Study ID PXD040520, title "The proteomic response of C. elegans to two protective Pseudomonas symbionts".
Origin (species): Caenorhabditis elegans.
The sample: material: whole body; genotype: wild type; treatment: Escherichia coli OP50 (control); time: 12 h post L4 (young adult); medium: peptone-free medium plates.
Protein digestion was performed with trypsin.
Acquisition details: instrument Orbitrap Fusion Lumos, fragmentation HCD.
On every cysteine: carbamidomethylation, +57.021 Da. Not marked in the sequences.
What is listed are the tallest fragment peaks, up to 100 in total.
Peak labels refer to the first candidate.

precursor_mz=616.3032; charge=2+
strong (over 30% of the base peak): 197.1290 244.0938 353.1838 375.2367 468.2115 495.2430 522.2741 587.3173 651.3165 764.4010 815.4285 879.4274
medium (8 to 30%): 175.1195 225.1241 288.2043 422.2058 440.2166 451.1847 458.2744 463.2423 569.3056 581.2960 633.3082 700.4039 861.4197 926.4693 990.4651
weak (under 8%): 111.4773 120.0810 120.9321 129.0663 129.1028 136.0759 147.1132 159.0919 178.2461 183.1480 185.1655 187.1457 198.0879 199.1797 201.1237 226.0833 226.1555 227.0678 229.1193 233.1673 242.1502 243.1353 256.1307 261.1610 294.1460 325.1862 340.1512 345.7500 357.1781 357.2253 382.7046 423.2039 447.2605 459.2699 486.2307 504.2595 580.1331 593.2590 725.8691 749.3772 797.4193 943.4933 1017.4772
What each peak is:
* 651.3165 = y5
* 468.2115 = b4
* 879.4274 = y7
* 353.1838 = b3
* 815.4285 = y7-CH4SO
* 587.3173 = y5-CH4SO
* 522.2741 = y4
* 197.1290 = a2
* 244.0938 = internal-QD
* 764.4010 = y6
* 375.2367 = y3
* 495.2430 = y8-H2O²⁺
* 700.4039 = y6-CH4SO
* 225.1241 = b2
* 175.1195 = y1
* 458.2744 = y4-CH4SO
* 288.2043 = y2
* 633.3082 = y5-H2O
* 581.2960 = b5
* 440.2166 = y7²⁺
* 990.4651 = y8-NH3
* 451.1847 = b4-NH3
* 861.4197 = y7-H2O
* 243.1353 = internal-LE
* 242.1502 = internal-IQ
* 201.1237 = internal-SL
* 357.2253 = y3-H2O
* 229.1193 = internal-DL
* 504.2595 = y4-H2O
* 943.4933 = y8-CH4SO
* 357.1781 = internal-IQD
* 382.7046 = y6²⁺
* 325.1862 = a3
Suggested sequence: [-17.0265]-QIQDLEM[+15.9949]SLR
Reliability: almost certain
Lower-ranked matches: none found
Modifications: cyclisation to pyroglutamate on the N-terminus and oxidation on M7
Precursor mass error: +0.3 ppm
Bonds covered: 8 of 9
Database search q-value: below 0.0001
Protein match: Myosin-4 (unc-54, P02566)
Precursor neutral mass: 1230.592 Da